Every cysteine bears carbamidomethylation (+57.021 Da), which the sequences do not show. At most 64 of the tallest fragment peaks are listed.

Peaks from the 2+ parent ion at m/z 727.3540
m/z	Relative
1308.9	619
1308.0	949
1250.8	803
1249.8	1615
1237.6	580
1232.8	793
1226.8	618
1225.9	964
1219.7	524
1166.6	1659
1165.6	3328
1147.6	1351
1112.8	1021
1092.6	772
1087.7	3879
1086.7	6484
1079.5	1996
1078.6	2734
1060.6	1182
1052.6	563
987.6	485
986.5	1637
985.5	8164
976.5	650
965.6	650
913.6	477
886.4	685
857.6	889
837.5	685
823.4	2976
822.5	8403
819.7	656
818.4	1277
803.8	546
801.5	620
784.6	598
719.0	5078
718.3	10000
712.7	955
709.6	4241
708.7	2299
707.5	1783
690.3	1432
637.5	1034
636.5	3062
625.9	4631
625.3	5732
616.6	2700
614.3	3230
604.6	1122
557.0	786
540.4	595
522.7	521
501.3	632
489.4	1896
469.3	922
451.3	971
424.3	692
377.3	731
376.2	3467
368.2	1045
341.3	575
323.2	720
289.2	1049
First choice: GFYTYDAFISAAK (0.99)
Mods: none
Molecular formula: C70H96N14O20
Calculated mass: 1452.6925 Da
Precursor error: +0.6 ppm
Share of listed intensity explained: 71%
Bond coverage: 9 of 12
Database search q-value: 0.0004
Observed mass: 1452.693 Da
Residues whose order the peaks leave open: G1-F2, A11-K13
Fragment ions: p-H2O^2 (718.3) | y8 (822.5) | y9 (985.5) | y10 (1086.7) | y11^2 (625.3) | y10 13C (1087.7) | y4 (376.2) | b10 (1165.6) | b5-H2O (614.3) | y6 (636.5) | y8 13C (823.4) | b9 (1078.6) | y11-H2O^2 (616.6) | b9 13C (1079.5) | y5 (489.4) | y7 (707.5) | b10 13C (1166.6) | y9 13C (986.5) | y11 (1249.8) | b10-H2O (1147.6) | b7 (818.4) | b9-H2O (1060.6) | a5 (604.6) | y3 (289.2) | b3 (368.2) | y6 13C (637.5) | b4-H2O (451.3) | b4 (469.3) | y11 13C (1250.8) | y11-NH3 (1232.8) | y4 13C (377.3) | b8 (965.6)

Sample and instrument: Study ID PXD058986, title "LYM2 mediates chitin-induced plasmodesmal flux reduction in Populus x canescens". The sample was prepared from Populus tremula x Populus alba. Sample details: strain: INRA 717-1B4; material: leaf; extract: chitin bead affinity pull-down, SDS-PAGE gel slice in-gel tryptic digest. Digestion: trypsin. Source instrument: LTQ Orbitrap Velos. Expect fragment mass errors of up to 0.5 m/z.